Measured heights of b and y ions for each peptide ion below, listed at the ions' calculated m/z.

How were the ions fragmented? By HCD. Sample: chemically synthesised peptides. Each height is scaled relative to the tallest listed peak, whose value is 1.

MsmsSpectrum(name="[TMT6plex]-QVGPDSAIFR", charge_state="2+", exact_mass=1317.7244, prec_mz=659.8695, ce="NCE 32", data={1144.620: (0.29, "b_9"), 997.552: (0.43, "b_8"), 961.510: (0.66, "y_9"), 884.468: (0.56, "b_7"), 862.442: (0.64, "y_8"), 813.430: (0.09, "b_6"), 805.420: (0.20, "y_7"), 726.398: (0.80, "b_5"), 708.367: (0.07, "y_6"), 593.341: (1.00, "y_5"), 514.319: (0.19, "b_3"), 457.297: (0.32, "b_2"), 358.229: (0.55, "b_1"), 322.187: (0.06, "y_2"), 175.119: (0.53, "y_1")})

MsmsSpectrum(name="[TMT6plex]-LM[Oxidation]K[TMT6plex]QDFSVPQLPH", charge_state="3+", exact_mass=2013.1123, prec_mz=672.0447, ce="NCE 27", data={1423.802: (0.03, "b_8"), 924.494: (0.01, "y_8"), 881.502: (0.22, "b_11^2"), 824.960: (0.33, "b_10^2"), 760.931: (0.02, "b_9^2"), 712.405: (0.45, "b_8^2"), 690.393: (0.01, "y_6"), 662.870: (0.13, "b_7^2"), 619.354: (0.03, "b_6^2"), 591.325: (0.07, "y_5"), 545.820: (0.12, "b_5^2"), 488.307: (0.01, "b_4^2"), 366.214: (0.05, "y_3"), 343.254: (0.02, "b_1"), 253.130: (1.00, "y_2"), 156.077: (0.30, "y_1")})

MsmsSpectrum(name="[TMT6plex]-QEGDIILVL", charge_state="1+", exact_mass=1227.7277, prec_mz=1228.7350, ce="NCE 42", data={885.488: (0.05, "b_6"), 772.404: (0.15, "b_5"), 659.320: (1.00, "b_4"), 544.293: (0.05, "b_3"), 487.271: (0.10, "b_2"), 358.229: (0.17, "b_1")})

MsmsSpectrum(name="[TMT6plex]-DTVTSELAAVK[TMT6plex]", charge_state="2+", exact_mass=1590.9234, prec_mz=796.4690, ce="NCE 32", data={733.393: (0.21, "b_5"), 730.502: (0.27, "y_5"), 646.361: (0.32, "b_4"), 617.418: (0.42, "y_4"), 546.381: (0.47, "y_3"), 545.313: (0.49, "b_3"), 475.344: (0.47, "y_2"), 446.245: (0.66, "b_2"), 376.276: (1.00, "y_1"), 345.197: (0.65, "b_1")})

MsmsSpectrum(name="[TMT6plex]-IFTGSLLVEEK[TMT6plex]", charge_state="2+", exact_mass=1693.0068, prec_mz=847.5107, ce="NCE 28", data={1351.767: (0.69, "y_10"), 1318.746: (0.32, "b_10"), 1204.699: (0.39, "y_9"), 1189.703: (0.24, "b_9"), 1103.651: (0.30, "y_8"), 1060.660: (0.28, "b_8"), 1046.630: (0.08, "y_7"), 961.592: (0.33, "b_7"), 959.597: (0.18, "y_6"), 846.513: (0.46, "y_5"), 735.424: (0.20, "b_5"), 733.429: (0.28, "y_4"), 648.392: (0.13, "b_4"), 634.361: (0.52, "y_3"), 591.370: (0.33, "b_3"), 505.318: (0.34, "y_2"), 490.323: (0.46, "b_2"), 376.276: (0.61, "y_1"), 343.254: (1.00, "b_1")})

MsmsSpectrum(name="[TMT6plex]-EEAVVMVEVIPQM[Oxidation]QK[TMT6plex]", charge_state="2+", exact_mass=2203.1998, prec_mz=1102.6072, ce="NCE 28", data={1546.853: (0.04, "y_11"), 1447.785: (0.07, "y_10"), 1328.733: (0.31, "b_10"), 1316.745: (0.07, "y_9"), 1217.676: (0.13, "y_8"), 1215.649: (0.33, "b_9"), 1116.581: (0.29, "b_8"), 1088.634: (0.11, "y_7"), 989.565: (0.17, "y_6"), 987.538: (0.35, "b_7"), 888.470: (0.38, "b_6"), 876.481: (1.00, "y_5"), 779.428: (0.02, "y_4"), 757.429: (0.60, "b_5"), 658.361: (0.57, "b_4"), 651.370: (0.06, "y_3"), 559.292: (0.27, "b_3"), 504.334: (0.09, "y_2"), 488.255: (0.17, "b_2"), 376.276: (0.13, "y_1"), 359.213: (0.10, "b_1")})